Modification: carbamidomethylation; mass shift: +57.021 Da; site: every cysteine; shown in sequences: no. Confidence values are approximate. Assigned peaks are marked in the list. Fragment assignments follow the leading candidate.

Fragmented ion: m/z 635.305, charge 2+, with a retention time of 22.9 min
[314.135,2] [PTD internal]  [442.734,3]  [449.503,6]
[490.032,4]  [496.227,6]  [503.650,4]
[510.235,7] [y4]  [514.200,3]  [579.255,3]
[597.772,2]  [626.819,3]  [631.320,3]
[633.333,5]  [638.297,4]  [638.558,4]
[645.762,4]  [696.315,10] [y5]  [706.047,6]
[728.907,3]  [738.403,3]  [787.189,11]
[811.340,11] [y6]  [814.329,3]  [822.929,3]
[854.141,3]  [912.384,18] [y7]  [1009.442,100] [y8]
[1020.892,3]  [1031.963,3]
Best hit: LFPTDWGYDR, probability 99%
Mods: none
Cleavages seen: 5 of 9
Measured neutral mass: 1268.595 Da
Order taken from the database: L1-F2, G7-R10

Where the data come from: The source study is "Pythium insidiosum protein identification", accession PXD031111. This one is from Pythium sp. PV So7. Cell-free culture filtrate from Sabouraud dextrose broth cultures (7 days), concentrated, separated by SDS-PAGE, gel lanes cut and in-gel trypsin digested; nano-LC C18 (45 min gradient), micrOTOF-Q II data-dependent MS/MS; Mascot search against the Pi-S genome. Recorded for this sample: strain: Pi-S; material: cell-free culture filtrate; medium: Sabouraud dextrose broth; time: 7 days; treatment: 37 °C (body temperature). Enzyme: trypsin. Instrument | Bruker Daltonics micrOTOF series.